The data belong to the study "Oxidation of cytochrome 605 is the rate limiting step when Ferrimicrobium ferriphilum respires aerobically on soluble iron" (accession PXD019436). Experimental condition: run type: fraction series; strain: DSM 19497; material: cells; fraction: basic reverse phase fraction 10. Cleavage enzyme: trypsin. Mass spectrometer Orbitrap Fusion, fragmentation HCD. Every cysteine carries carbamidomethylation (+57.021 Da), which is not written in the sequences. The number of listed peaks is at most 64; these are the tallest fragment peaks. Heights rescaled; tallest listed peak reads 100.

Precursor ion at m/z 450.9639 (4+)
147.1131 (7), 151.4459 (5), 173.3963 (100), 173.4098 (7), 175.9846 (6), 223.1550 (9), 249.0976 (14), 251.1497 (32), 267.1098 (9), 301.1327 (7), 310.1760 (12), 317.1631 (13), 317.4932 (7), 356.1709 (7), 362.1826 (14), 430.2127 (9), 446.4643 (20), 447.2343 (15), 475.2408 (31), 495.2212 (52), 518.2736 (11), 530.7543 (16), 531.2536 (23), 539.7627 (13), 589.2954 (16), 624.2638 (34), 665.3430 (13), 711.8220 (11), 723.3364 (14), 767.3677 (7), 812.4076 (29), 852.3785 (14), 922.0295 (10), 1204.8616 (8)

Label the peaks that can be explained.
147.1131: y1+; 223.1550: a2+; 249.0976: int. EH-H2O; 251.1497: b2+; 267.1098: int. EH; 301.1327: int. HY; 310.1760: y2+; 317.1631: y7+++; 356.1709: y11++++; 362.1826: b3-H2O+; 430.2127: y3-NH3+; 446.4643: parent-H2O++++; 447.2343: y3+; 475.2408: y7++; 495.2212: b4+; 518.2736: y4+; 530.7543: y8-H2O++; 531.2536: y8-NH3++; 539.7627: y8++; 589.2954: y9++; 624.2638: b5+; 665.3430: y5+; 723.3364: b6+; 812.4076: y6+; 852.3785: b7+

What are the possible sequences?
HLQ(deam)DEVEHFFAHYK
Reliability: 0.90